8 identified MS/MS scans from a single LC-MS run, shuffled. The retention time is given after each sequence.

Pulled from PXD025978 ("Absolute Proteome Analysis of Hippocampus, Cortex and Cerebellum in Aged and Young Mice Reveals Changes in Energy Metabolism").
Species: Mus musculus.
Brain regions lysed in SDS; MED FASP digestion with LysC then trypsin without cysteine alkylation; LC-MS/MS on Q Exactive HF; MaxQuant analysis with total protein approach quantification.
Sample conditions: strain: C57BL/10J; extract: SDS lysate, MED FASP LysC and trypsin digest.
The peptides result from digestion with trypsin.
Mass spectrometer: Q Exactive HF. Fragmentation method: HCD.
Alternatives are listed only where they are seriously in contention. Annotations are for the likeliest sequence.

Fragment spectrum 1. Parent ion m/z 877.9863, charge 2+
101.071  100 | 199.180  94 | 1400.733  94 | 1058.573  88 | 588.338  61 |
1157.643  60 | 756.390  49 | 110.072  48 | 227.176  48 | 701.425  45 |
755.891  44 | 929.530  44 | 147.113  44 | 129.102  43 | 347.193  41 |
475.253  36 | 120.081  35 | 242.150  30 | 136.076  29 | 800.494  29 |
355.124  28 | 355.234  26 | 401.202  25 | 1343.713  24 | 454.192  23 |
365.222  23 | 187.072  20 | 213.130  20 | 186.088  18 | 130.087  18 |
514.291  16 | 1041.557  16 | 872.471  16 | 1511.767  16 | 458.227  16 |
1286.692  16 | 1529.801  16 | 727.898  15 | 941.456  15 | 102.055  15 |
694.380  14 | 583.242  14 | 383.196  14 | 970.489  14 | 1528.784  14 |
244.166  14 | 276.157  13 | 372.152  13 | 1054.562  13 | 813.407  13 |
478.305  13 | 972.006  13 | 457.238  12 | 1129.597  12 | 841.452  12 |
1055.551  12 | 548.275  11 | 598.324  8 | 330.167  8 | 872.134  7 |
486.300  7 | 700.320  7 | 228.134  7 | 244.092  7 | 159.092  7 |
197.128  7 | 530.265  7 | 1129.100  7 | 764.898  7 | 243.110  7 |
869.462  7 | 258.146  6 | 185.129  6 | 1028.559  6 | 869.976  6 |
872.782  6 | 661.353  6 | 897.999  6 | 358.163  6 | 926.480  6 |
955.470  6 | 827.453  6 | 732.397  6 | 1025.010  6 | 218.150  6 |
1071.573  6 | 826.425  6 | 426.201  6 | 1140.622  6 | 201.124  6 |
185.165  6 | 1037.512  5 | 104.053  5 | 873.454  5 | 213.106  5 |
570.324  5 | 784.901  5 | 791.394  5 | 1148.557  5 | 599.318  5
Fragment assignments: y1+ +K at 147.113, y2+ +E at 276.157, y3+ +A at 347.193, y4+ +Q at 475.253, y5+ +L at 588.338, y6+ +I at 701.425, y7+ +V at 800.494, y8+ +E at 929.530, y9+ +E at 1058.573, y10+ +V at 1157.643, y11+ +E at 1286.692, y12+ +G at 1343.713, y13+ +G at 1400.733, y14+ +Q at 1528.784, y14++ at 764.898, b2+ +LL at 227.176, b3+ +Q at 355.234, b6+ +GGE at 598.324, b8+ +VE at 826.425, b9+ +E at 955.470, b10+ +V at 1054.562, y1-H2O+ at 129.102, y1-NH3+ at 130.087, y2-H2O+ at 258.146, y3-NH3+ at 330.167, y4-H2O+ at 457.238, y4-NH3+ at 458.227, y5-H2O+ at 570.324, y9-NH3+ at 1041.557, y10-NH3+ at 1140.622, y14-NH3+ at 1511.767, y14-H2O++ at 755.891, y14-NH3++ at 756.390, b10-NH3+ at 1037.512, a2+ at 199.180, precursor-NH3++ at 869.462, int QG at 186.088, int GE at 187.072, int LQ at 242.150, int QGG at 243.110, int GGE at 244.092, int EVE at 358.163, int QGGE at 372.152, Q immonium at 101.071, E immonium at 102.055
Likeliest peptide: LLQGGEVEEVILQAEK, 0.99
tR = 96.4 min

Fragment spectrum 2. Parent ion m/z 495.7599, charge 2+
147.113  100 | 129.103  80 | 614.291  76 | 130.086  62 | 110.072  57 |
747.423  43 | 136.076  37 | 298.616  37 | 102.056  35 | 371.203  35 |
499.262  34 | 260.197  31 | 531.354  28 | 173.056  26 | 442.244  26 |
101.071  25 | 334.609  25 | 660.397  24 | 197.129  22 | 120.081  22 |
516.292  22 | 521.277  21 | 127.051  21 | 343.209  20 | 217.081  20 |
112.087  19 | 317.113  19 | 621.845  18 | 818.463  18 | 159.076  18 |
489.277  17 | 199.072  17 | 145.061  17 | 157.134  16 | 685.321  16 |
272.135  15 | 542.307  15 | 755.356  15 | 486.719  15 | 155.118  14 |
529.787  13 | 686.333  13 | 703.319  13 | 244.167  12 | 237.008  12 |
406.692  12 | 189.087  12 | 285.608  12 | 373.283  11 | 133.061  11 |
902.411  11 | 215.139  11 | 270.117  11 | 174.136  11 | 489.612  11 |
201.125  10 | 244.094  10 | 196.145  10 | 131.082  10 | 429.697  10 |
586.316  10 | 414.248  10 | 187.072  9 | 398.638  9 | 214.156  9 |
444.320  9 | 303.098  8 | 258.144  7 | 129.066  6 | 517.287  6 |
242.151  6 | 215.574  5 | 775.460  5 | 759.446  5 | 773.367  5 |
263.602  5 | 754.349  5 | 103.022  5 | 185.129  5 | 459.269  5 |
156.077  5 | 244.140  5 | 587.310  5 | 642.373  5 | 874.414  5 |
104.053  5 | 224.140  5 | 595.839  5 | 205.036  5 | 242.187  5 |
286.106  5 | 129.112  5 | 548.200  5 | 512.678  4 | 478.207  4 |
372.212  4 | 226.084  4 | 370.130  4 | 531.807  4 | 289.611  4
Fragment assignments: y1+ +K at 147.113, y2+ +L at 260.197, y3+ +L at 373.283, y4+ +A at 444.320, y5+ +S at 531.354, y6+ +E at 660.397, y7+ +S at 747.423, y8+ +A at 818.463, b2+ +GD at 173.056, b3+ +A at 244.094, y1-H2O+ at 129.103, y1-NH3+ at 130.086, y2-H2O+ at 242.187, b3-H2O+ at 226.084, a2+ at 145.061, E immonium at 102.056
Likeliest peptide: GDASESALLK, 0.99
tR = 44.9 min

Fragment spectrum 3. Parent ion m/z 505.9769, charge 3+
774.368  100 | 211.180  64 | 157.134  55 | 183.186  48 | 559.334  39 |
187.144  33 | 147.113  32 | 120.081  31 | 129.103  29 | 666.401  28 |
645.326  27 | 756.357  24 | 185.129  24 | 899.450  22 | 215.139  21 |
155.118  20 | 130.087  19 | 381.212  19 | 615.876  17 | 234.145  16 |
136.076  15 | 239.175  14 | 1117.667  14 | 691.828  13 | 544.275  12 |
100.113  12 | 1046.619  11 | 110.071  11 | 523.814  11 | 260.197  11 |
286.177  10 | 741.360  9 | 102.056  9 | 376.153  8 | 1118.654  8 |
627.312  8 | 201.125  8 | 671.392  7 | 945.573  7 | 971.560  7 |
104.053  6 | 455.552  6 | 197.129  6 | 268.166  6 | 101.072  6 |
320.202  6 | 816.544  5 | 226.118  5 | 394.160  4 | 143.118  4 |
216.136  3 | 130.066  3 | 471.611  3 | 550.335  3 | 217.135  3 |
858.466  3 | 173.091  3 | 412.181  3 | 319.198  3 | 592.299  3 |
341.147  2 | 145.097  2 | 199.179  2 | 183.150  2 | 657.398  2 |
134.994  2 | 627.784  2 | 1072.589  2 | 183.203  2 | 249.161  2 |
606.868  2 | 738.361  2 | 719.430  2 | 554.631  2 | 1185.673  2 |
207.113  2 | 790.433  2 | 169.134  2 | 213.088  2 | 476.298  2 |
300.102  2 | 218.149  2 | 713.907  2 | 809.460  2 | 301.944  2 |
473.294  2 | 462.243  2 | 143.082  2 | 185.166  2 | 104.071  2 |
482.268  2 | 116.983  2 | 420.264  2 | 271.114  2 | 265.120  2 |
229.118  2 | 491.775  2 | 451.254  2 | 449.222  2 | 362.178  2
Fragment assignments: y1+ +K at 147.113, y2+ +L at 260.197, y3++ +I at 187.144, y8+ at 945.573, y8++ at 473.294, y9+ +T at 1046.619, y9++ at 523.814, y10+ +A at 1117.667, y10++ at 559.334, y11++ +L at 615.876, y12++ +T at 666.401, b2+ +AL at 185.129, b3+ +T at 286.177, y1-H2O+ at 129.103, y1-NH3+ at 130.087, y10-H2O++ at 550.335, y11-H2O++ at 606.868, y12-H2O++ at 657.398, b3-H2O+ at 268.166, a2+ at 157.134, E immonium at 102.056
Likeliest peptide: ALTLATETVRSILK, 0.99
tR = 85.5 min

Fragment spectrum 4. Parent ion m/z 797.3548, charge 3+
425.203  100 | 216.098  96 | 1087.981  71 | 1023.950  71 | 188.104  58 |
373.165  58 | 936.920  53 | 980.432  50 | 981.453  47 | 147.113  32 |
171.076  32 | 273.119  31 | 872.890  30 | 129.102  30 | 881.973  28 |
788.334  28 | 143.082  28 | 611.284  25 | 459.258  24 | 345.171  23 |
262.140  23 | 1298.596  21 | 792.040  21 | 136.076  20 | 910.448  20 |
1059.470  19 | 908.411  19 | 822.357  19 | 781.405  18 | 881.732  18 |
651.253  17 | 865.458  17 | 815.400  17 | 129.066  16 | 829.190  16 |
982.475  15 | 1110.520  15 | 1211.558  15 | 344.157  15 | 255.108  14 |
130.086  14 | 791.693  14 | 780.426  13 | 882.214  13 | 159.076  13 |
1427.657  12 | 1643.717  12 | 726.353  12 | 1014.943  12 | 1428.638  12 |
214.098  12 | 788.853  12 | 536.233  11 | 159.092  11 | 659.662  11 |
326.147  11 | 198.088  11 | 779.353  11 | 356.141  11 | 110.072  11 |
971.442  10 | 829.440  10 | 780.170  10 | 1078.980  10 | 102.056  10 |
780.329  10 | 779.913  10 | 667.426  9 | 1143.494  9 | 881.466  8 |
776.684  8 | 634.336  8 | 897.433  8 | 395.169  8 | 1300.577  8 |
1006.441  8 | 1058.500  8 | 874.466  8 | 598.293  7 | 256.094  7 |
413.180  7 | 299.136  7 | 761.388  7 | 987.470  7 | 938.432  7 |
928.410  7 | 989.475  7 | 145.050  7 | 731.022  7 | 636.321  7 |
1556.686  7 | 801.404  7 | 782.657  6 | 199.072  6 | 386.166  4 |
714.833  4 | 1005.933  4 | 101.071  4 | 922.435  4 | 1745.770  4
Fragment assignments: y1+ +K at 147.113, y2+ +D at 262.140, y5+ +CRI at 634.336, y6+ +F at 781.405, y7+ +E at 910.448, y9+ +EA at 1110.520, y10+ +T at 1211.558, y11+ +S at 1298.596, y12+ +E at 1427.657, y13+ +E at 1556.686, y14+ +S at 1643.717, y14++ at 822.357, y15++ +T at 872.890, y16++ +A at 908.411, y17++ +G at 936.920, y18++ +S at 980.432, y19++ +S at 1023.950, y20++ +A at 1059.470, y21++ +G at 1087.981, b2+ +NT at 216.098, b3+ +G at 273.119, b4+ +A at 344.157, y1-H2O+ at 129.102, y1-NH3+ at 130.086, y17-NH3++ at 928.410, y18-H2O++ at 971.442, y19-H2O++ at 1014.943, y21-H2O++ at 1078.980, b2-H2O+ at 198.088, b2-NH3+ at 199.072, b3-H2O+ at 255.108, b3-NH3+ at 256.094, b4-H2O+ at 326.147, b5-H2O+ at 413.180, a2+ at 188.104, int GA-CO at 101.071, int GA at 129.066, int TG at 159.076, int EFCR at 536.233, E immonium at 102.056
Likeliest peptide: NTGASSGATSEESTEAEFCRIDK, 0.99
tR = 56.0 min

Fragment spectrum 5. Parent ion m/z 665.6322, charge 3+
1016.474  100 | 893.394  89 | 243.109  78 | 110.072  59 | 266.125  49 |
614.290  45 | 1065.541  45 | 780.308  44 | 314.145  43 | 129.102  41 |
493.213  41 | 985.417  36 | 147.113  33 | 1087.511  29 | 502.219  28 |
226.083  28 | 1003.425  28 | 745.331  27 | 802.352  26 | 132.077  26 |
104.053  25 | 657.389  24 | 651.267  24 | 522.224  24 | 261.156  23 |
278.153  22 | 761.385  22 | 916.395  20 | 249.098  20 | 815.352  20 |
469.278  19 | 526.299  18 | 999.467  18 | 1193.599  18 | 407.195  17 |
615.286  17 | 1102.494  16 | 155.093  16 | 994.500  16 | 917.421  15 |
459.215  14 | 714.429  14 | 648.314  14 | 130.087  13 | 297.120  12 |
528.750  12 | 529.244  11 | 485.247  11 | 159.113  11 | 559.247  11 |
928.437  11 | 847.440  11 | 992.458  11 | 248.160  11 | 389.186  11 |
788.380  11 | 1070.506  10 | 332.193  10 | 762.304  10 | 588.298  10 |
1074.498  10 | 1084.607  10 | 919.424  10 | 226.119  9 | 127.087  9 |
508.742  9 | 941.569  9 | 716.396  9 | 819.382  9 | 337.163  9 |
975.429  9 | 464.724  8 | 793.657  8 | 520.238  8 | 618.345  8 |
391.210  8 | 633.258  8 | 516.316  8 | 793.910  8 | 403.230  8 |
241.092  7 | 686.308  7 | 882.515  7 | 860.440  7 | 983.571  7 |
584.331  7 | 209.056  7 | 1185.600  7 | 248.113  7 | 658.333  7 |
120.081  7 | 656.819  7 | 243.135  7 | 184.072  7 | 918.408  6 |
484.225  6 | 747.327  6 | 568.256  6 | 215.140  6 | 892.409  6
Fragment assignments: y1+ +K at 147.113, y2+ +M at 278.153, y3+ +E at 407.195, y4+ +N(+0.98) at 522.224, y5+ +E at 651.267, y6+ +E at 780.308, y7+ +I at 893.394, y8+ +V at 992.458, b4+ at 485.247, b5+ +E at 614.290, b6+ +M at 745.331, b7+ +G at 802.352, b8+ +N at 916.395, b9+ +S at 1003.425, b9++ at 502.219, b10+ +V at 1102.494, y1-H2O+ at 129.102, y1-NH3+ at 130.087, y3-H2O+ at 389.186, y5-H2O+ at 633.258, y6-H2O+ at 762.304, y8-NH3+ at 975.429, b9-H2O+ at 985.417, b9-H2O++ at 493.213, a10+ at 1074.498, M immonium at 104.053
Likeliest peptide: NRDVEMGNSVIEEN(+0.98)EMK, 0.99
tR = 51.4 min

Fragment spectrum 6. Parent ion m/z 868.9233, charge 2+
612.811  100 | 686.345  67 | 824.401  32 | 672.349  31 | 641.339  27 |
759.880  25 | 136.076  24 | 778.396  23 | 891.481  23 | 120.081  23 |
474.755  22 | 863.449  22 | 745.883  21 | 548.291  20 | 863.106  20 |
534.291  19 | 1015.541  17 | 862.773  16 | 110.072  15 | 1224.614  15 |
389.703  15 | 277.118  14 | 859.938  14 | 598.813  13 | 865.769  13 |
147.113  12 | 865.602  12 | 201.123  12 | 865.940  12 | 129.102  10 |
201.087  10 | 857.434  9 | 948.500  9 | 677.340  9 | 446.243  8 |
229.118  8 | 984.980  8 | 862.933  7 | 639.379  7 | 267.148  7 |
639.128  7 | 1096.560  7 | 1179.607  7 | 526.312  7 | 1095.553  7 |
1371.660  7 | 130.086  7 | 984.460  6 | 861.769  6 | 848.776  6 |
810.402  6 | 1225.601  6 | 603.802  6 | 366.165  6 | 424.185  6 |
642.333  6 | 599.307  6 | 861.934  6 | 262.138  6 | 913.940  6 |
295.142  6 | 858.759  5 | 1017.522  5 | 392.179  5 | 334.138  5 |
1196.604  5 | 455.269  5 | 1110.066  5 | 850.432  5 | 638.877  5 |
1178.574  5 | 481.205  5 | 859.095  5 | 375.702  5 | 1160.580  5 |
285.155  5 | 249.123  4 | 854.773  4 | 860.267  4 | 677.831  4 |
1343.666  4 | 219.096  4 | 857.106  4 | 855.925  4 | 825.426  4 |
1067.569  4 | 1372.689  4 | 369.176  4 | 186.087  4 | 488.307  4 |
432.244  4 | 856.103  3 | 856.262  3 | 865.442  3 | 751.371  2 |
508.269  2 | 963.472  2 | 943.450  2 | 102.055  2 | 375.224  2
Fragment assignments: y2+ +EA at 219.096, y3+ +F at 366.165, b4+ at 455.269, b5+ +A at 526.312, b6+ +D at 641.339, b7+ +H at 778.396, b7++ at 389.703, b8+ +L at 891.481, b8++ at 446.243, b9+ +G at 948.500, b9++ at 474.755, b10++ +F at 548.291, b11+ +E at 1224.614, b11++ at 612.811, b12++ +F at 686.345, b13++ +F at 759.880, b14++ +E at 824.401, y2-H2O+ at 201.087, b11-H2O++ at 603.802, b12-H2O++ at 677.340, b12-NH3++ at 677.831, b13-NH3++ at 751.371, int FE-CO at 249.123, int FF-CO at 267.148, int FE at 277.118, int FF at 295.142, int GFE at 334.138, int FEF at 424.185, int GFEF at 481.205, E immonium at 102.055, H immonium at 110.072, F immonium at 120.081
Likeliest peptide: GRQLADHLGFEFFEA, 0.99
tR = 94.0 min

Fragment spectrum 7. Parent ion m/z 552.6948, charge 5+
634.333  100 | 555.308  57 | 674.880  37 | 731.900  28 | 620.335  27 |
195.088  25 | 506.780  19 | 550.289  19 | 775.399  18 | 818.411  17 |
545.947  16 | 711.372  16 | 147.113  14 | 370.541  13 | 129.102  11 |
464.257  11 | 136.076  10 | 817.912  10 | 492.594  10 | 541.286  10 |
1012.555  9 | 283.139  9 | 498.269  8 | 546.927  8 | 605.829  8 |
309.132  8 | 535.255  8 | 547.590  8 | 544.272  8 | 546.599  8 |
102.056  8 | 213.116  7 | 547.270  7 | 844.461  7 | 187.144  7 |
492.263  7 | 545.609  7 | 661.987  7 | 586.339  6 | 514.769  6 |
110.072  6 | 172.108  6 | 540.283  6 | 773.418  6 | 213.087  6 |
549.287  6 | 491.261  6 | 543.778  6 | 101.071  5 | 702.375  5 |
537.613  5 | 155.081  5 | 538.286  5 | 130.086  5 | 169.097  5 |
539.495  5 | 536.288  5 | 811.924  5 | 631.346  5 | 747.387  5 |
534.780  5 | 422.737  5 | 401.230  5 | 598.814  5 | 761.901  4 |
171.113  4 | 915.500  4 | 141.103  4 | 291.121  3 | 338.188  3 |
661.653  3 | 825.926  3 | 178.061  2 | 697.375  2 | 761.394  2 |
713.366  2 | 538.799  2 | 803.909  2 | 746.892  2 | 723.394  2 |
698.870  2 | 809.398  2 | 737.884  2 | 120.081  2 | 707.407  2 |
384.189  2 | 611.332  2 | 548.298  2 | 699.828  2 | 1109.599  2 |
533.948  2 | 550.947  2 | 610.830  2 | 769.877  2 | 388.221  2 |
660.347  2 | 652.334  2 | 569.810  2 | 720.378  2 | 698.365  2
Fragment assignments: y1+ +K at 147.113, y4+ +PGS at 388.221, y6+ +SR at 631.346, y8+ +AA at 773.418, y9+ +A at 844.461, y9++ at 422.737, y10+ +A at 915.500, y11+ +P at 1012.555, y11++ at 506.780, y11+++ at 338.188, y12+ +P at 1109.599, y12++ at 555.308, y12+++ at 370.541, y13++ +T at 605.829, y15++ +GQ at 698.365, y16++ +P at 746.892, y16+++ at 498.269, b9++ at 514.769, b10++ +A at 550.289, b11++ +P at 598.814, b12++ +A at 634.333, b14++ +PG at 711.372, b15++ +Q at 775.399, b16++ +T at 825.926, b16+++ at 550.947, y1-H2O+ at 129.102, y1-NH3+ at 130.086, y16-H2O++ at 737.884, b10-H2O++ at 541.286, b14-H2O++ at 702.375, precursor-NH3^5 at 549.287, int AP-CO at 141.103, int PG at 155.081, int AP at 169.097, int VA at 171.113, int PGQ at 283.139, int PGQT at 384.189, Q immonium at 101.071, E immonium at 102.056, y15++ 13C at 698.870
Likeliest peptide: SRMVARPTEAPAPGQTPPAAAASRPGSK, 0.99
tR = 37.7 min

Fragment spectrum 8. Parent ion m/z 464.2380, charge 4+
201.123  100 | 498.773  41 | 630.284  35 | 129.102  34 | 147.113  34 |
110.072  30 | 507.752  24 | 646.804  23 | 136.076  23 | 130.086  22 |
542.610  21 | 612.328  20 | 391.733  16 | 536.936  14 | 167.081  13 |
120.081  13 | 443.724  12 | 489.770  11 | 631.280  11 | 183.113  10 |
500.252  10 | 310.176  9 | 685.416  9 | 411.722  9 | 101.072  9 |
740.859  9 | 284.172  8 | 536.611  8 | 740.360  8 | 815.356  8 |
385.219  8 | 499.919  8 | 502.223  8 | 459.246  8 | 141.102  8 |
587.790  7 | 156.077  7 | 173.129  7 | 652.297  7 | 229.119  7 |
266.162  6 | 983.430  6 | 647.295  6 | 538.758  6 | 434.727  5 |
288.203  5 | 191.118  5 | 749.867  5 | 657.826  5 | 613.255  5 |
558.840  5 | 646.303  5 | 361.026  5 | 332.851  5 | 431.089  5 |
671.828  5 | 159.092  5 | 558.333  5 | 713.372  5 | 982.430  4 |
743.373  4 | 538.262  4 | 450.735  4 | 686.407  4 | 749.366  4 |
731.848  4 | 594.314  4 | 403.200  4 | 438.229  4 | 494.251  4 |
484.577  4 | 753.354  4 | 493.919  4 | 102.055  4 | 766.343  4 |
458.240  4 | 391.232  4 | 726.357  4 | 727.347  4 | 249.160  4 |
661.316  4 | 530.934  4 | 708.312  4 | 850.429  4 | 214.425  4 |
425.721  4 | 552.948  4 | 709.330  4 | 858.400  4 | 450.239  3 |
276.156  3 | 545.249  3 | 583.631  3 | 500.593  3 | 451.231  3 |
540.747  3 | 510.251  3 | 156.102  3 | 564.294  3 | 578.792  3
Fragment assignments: y1+ +K at 147.113, y2+ +H at 284.172, y5+ +AAW at 612.328, y6+ +N(+0.98) at 727.347, y8++ +IR at 498.773, y8+++ at 332.851, y12+++ at 499.919, y13+++ +Q at 542.610, b2+ +DL at 229.119, b6+ at 743.373, b7+ +D at 858.400, b9++ +IR at 564.294, y1-H2O+ at 129.102, y1-NH3+ at 130.086, y2-H2O+ at 266.162, a2+ at 201.123, int DIR at 385.219, int TRED at 502.223, Q immonium at 101.072, E immonium at 102.055, H immonium at 110.072, W immonium at 159.092, y12+++ 13C at 500.252
Likeliest peptide: DLQTREDIRN(+0.98)AAWHK, 0.98
tR = 39.4 min